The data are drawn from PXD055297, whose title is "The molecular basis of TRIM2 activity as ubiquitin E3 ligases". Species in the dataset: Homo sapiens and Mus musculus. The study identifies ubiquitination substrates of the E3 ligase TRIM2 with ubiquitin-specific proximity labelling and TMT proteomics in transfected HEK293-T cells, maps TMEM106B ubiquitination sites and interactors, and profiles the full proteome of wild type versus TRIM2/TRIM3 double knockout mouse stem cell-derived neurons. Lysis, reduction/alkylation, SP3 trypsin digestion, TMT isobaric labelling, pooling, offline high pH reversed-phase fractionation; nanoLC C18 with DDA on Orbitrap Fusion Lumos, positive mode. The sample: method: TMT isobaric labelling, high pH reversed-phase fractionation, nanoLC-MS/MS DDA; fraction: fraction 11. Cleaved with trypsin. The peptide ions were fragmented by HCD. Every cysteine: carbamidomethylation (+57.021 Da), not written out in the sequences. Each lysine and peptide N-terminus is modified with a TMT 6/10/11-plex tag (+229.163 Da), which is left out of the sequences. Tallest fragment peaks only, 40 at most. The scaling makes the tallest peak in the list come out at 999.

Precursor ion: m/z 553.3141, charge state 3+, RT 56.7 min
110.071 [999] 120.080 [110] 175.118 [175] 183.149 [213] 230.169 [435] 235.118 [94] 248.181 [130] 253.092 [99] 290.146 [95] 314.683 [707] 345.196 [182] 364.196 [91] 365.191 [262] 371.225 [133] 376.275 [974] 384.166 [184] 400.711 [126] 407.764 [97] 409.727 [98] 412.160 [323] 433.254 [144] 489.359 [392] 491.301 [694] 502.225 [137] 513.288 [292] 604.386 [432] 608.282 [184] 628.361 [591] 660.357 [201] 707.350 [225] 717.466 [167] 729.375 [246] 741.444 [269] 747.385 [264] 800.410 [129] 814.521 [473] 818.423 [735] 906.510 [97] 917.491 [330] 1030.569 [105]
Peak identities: 376.275 -> y1, 491.301 -> y2, 628.361 -> y3, 314.683 -> y3++, 741.444 -> y4, 371.225 -> y4++, 345.196 -> b1, 513.288 -> b3, 660.357 -> b4, 747.385 -> b5, 818.423 -> b6, 917.491 -> b7, 1030.569 -> b8, 729.375 -> b5-H2O, 800.410 -> b6-H2O, 253.092 -> int(HD), 110.071 -> imm(H), 120.080 -> imm(F), 230.169 -> tag ion
Potential peptides:
#1 DPAFSAVIHDK: very high, 99%
Molecular formula: C70[13C]8H122N16[15N]2O21
Calculated mass: 1656.9241 Da
Share of listed intensity explained: 64%
Neutral mass: 1656.920 Da